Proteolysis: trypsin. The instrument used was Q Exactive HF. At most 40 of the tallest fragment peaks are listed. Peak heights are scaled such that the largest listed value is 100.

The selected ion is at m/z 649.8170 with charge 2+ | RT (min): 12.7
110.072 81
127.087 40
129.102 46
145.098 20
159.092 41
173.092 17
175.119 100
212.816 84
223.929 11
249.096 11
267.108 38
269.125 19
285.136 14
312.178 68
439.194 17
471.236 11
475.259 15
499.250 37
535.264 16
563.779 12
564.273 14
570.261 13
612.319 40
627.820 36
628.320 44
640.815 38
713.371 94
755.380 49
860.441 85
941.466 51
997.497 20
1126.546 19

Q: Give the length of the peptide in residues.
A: Length: 11 residues.

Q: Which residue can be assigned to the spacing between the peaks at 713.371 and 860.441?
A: The interval measures 147.070 and matches phenylalanine (F), residue mass 147.068.

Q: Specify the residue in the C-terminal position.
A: R (arginine).

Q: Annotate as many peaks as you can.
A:
m/z 175.119: y1
m/z 475.259: y4
m/z 612.319: y5
m/z 713.371: y6
m/z 860.441: y7
m/z 997.497: y8
m/z 499.250: y8(2+)
m/z 1126.546: y9
m/z 563.779: y9(2+)
m/z 173.092: b2
m/z 439.194: b4
m/z 145.098: a2
m/z 640.815: prec-H2O(2+)
m/z 249.096: int(EH-H2O)
m/z 267.108: int(EH)
m/z 285.136: int(HF)
m/z 110.072: immonium H

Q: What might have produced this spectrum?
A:
1. TAEHFTHNSVR	0.99

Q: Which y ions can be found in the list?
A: y1, y4, y5, y6, y7, y8 and y9.

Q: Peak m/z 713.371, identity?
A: m/z: 713.371 | Ion: y6 | Description: the last 6 residues (THNSVR), charge 1+